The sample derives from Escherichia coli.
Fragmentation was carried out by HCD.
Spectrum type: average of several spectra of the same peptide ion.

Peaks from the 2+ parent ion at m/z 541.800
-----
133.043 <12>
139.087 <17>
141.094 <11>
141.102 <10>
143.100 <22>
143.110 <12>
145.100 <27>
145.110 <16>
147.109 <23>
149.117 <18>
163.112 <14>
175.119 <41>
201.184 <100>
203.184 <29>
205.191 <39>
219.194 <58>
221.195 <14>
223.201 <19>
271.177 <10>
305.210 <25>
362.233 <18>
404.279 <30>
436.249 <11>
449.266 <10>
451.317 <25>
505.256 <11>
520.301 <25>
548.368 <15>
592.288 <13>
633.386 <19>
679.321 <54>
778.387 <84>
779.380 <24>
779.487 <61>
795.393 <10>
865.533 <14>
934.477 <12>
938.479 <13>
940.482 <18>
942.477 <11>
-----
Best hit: [iTRAQ8plex]-VSSGC[Carbamidomethyl]IR
Posterior probability: 0.99
Monoisotopic mass: 1081.5857 Da | Intensity explained: 21% | Cleavages seen: 5 of 6
Fragment ions:
-----
133.043 <12> imm. C(cam)
139.087 <17> none
141.094 <11> none
141.102 <10> none
143.100 <22> none
143.110 <12> none
145.100 <27> none
145.110 <16> none
147.109 <23> none
149.117 <18> none
163.112 <14> none
175.119 <41> y1+
201.184 <100> none
203.184 <29> none
205.191 <39> none
219.194 <58> none
221.195 <14> none
223.201 <19> none
271.177 <10> y2-NH3+
305.210 <25> cleaved tag
362.233 <18> none
404.279 <30> b1+
436.249 <11> none
449.266 <10> none
451.317 <25> none
505.256 <11> y4+
520.301 <25> none
548.368 <15> none
592.288 <13> y5+
633.386 <19> none
679.321 <54> y6+
778.387 <84> none
779.380 <24> none
779.487 <61> none
795.393 <10> b5+
865.533 <14> none
934.477 <12> none
938.479 <13> none
940.482 <18> none
942.477 <11> none
-----